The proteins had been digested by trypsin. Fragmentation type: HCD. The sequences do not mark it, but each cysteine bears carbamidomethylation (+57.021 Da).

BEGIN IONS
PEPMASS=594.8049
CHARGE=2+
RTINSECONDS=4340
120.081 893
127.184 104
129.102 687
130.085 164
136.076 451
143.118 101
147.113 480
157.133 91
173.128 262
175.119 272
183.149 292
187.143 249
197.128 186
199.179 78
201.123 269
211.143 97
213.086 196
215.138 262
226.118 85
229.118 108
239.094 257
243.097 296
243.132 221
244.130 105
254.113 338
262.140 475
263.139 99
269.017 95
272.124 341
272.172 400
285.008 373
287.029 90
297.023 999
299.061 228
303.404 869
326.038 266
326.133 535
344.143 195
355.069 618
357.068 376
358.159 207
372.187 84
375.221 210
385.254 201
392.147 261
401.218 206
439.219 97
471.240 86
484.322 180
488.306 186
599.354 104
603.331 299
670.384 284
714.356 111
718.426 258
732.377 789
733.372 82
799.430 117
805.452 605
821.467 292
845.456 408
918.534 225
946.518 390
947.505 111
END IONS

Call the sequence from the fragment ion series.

In neutral form, the 2+ precursor at m/z 594.8049 has a mass of 1187.595 Da.

y ions: C-terminus first, starting mass water plus a proton (19.018):
y1 147.113: +128.095 = K
y2 262.140: +115.027 = D
y3 375.221: +113.081 = L/I
y4 488.306: +113.085 = L/I
y5 603.331: +115.025 = D
y6 732.377: +129.046 = E
y7 845.456: +113.079 = L/I
Subtracting the last y ion from MH+: 343.15 = an unassigned stretch

b series, read from the N-terminus, starting from a proton (1.007):
b2 243.097: +242.090 = a mass that would fit N + Q
b3 344.143: +101.046 = T

That gives [242.090 Da]TLEDLLDK; these steps do not settle the rest. Mass does not tell L from I, so L stands for either.

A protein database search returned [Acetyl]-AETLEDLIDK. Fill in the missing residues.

242.090 Da is [Acetyl]-AE, whose residues add up to 242.090.
The whole peptide comes to 1187.592 Da, against 1187.595 measured.

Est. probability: 99%
Identified fragments:
732.377 → y6
129.102 → y1-H2O
326.133 → b3-H2O
147.113 → y1
262.140 → y2
845.456 → y7
603.331 → y5
243.097 → b2
375.221 → y3
358.159 → internal LED
344.143 → b3
488.306 → y4
130.085 → y1-NH3
714.356 → y6-H2O
244.130 → y2-H2O
439.219 → b4-H2O
471.240 → internal LEDL